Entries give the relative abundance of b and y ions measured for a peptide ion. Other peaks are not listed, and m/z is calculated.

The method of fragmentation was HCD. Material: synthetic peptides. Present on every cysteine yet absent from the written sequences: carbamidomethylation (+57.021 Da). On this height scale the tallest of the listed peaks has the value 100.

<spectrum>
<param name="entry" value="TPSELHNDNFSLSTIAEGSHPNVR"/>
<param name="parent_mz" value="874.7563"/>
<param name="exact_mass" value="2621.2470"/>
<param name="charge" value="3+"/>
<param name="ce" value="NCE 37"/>
<mz_array>175.119 199.108 274.187 286.140 311.675 355.191 383.701 388.230 415.182 447.701 448.223 483.741 485.283 504.723 540.283 578.257 621.773 622.342 665.325 678.315 709.374 721.831 766.395 779.368 894.395 895.438 966.475 1008.438 1079.559 1155.506 1180.607 1242.539 1267.639 1355.623 1380.723 1467.755 1543.702</mz_array>
<intensity_array>19 14 6 12 6 4 7 4 11 6 5 8 81 16 3 13 9 17 8 6 14 2 66 5 8 56 100 16 29 10 20 11 24 4 4 5 2</intensity_array>
<ion>"y1" "b2" "y2" "b3" "y5++" "y6++" "y7++" "y3" "b4" "b8++" "y8++" "y9++" "y4" "b9++" "y10++" "b10++" "b11++" "y5" "b6" "b12++" "y6" "b13++" "y7" "b7" "b8" "y8" "y9" "b9" "y10" "b10" "y11" "b11" "y12" "b12" "y13" "y14" "b14"</ion>
</spectrum>

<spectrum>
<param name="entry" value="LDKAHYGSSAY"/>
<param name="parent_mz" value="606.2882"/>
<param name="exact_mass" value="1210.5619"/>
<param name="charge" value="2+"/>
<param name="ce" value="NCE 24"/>
<mz_array>182.081 229.118 253.118 340.150 427.182 428.250 436.717 480.233 484.204 492.233 515.751 549.746 565.309 647.267 728.373 784.326 785.394 855.363 872.426 959.458 983.458 1030.495 1098.485</mz_array>
<intensity_array>28 10 14 4 3 6 4 11 5 30 100 11 19 19 18 7 7 11 8 14 9 28 5</intensity_array>
<ion>"y1" "b2" "y2" "y3" "y4" "b4" "b8++" "b9++" "y5" "y9++" "b10++" "y10++" "b5" "y6" "b6" "y7" "b7" "y8" "b8" "b9" "y9" "b10" "y10"</ion>
</spectrum>

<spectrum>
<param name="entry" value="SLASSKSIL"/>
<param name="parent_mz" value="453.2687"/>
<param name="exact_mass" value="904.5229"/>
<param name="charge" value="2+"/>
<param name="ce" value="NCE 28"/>
<mz_array>132.102 201.123 245.186 272.160 359.193 409.753 460.313 547.345 574.320 634.377 661.352 705.414 774.436</mz_array>
<intensity_array>20 74 2 11 2 2 7 13 32 35 9 100 5</intensity_array>
<ion>"y1" "b2" "y2" "b3" "b4" "y8++" "y4" "y5" "b6" "y6" "b7" "y7" "b8"</ion>
</spectrum>

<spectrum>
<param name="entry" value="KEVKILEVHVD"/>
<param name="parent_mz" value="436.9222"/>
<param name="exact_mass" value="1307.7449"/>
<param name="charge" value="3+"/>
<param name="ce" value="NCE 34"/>
<mz_array>134.045 233.113 258.145 299.700 356.187 357.213 370.172 469.241 476.777 485.308 526.311 538.827 590.832 598.283 598.392 711.367 824.451 840.519 939.587</mz_array>
<intensity_array>71 61 11 11 14 57 100 46 14 36 11 43 18 64 14 64 18 4 14</intensity_array>
<ion>"y1" "y2" "b2" "b5++" "y6++" "b3" "y3" "y4" "y8++" "b4" "y9++" "b9++" "y10++" "y5" "b5" "y6" "y7" "b7" "b8"</ion>
</spectrum>

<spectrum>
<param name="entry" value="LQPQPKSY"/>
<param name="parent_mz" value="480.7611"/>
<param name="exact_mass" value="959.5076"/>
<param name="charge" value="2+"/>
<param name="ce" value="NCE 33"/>
<mz_array>182.081 242.150 269.113 360.190 397.208 424.219 494.261 622.320 719.372</mz_array>
<intensity_array>6 30 4 18 6 1 100 3 39</intensity_array>
<ion>"y1" "b2" "y2" "y6++" "y3" "y7++" "y4" "y5" "y6"</ion>
</spectrum>

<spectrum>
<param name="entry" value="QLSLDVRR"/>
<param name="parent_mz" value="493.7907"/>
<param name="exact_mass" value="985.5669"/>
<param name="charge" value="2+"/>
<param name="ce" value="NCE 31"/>
<mz_array>175.119 242.150 329.182 373.219 429.761 430.288 545.315 557.293 658.399 745.432 812.462</mz_array>
<intensity_array>100 35 5 25 25 60 15 10 5 50 30</intensity_array>
<ion>"y1" "b2" "b3" "y6++" "y7++" "y3" "y4" "b5" "y5" "y6" "b7"</ion>
</spectrum>